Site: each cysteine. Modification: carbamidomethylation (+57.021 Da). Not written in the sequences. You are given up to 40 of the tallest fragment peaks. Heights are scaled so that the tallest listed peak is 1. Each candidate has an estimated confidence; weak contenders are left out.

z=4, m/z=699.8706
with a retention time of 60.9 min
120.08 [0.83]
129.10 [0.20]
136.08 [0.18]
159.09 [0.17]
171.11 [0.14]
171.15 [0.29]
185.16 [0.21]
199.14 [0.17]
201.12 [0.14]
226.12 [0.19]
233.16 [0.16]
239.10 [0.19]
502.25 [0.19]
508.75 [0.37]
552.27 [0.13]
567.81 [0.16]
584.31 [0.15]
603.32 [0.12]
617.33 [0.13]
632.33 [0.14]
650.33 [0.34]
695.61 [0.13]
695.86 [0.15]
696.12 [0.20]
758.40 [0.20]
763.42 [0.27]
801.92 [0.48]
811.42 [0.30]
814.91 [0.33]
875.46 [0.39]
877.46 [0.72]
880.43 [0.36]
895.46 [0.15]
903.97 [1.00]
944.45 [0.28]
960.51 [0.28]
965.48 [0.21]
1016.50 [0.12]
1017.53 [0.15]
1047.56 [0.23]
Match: KGMVFSINLGFSDLTNKEGKKPEEK [probable, 90%]
Modifications: none | Elemental formula: C124H202N32O39S | Matched intensity: 60% | Cleavages seen: 8 of 24 | Source protein: FACT complex subunit SPT16 (SUPT16H, Q9Y5B9) | Residues: 373-397 | Species: Homo sapiens | Observed mass: 2795.453 Da
Annotation:
502.25 y4
758.40 y13 2+
801.92 y14 2+
875.46 y15 2+
903.97 y16 2+
960.51 y17 2+
1017.53 y18 2+
650.33 b6
763.42 b7
877.46 b8
1047.56 b10
129.10 y1-H2O
895.46 y16-NH3 2+
632.33 b6-H2O
695.61 p-NH3 4+
171.11 LG internal
201.12 SI internal
120.08 imm. F
695.86 p-NH3 4+ iso1
696.12 p-NH3 4+ iso2

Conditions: Sample from Homo sapiens. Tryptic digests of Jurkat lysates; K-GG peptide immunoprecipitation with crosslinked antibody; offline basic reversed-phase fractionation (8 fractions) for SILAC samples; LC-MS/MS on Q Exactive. The sample: strain: Jurkat; extract: K-GG peptide immunoprecipitation; method: SILAC triple labelling (light/medium/heavy), basic reversed-phase fractionation; fraction: basic reversed-phase fraction 8. The proteins had been digested by trypsin. How were the ions fragmented? By HCD.